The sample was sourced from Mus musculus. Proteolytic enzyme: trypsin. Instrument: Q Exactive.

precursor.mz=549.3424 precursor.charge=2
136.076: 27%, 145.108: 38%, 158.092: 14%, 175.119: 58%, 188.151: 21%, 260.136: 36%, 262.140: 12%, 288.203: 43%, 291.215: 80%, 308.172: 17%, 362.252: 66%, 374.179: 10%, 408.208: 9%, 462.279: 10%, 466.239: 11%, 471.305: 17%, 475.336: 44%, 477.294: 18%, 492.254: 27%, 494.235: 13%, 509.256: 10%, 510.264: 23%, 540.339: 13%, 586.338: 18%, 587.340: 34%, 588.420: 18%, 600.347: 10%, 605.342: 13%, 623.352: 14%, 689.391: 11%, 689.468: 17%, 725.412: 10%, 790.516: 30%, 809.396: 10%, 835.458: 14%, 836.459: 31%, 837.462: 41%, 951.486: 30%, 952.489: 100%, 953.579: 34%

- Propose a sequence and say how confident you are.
  [+144.1021]-YTTLIAK[+144.1021] - 99%

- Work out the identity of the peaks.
  136.076: immonium Y, 145.108: cleaved tag, 291.215: y1, 308.172: b1, 362.252: y2, 475.336: y3, 492.254: b3-H2O, 510.264: b3, 540.339: precursor-H2O 2+, 588.420: y4, 605.342: b4-H2O, 623.352: b4, 689.468: y5, 790.516: y6

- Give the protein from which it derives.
  Testin (Tes, P47226), residues 77 to 83.

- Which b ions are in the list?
  b1, b3 and b4.

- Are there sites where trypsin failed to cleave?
  Zero.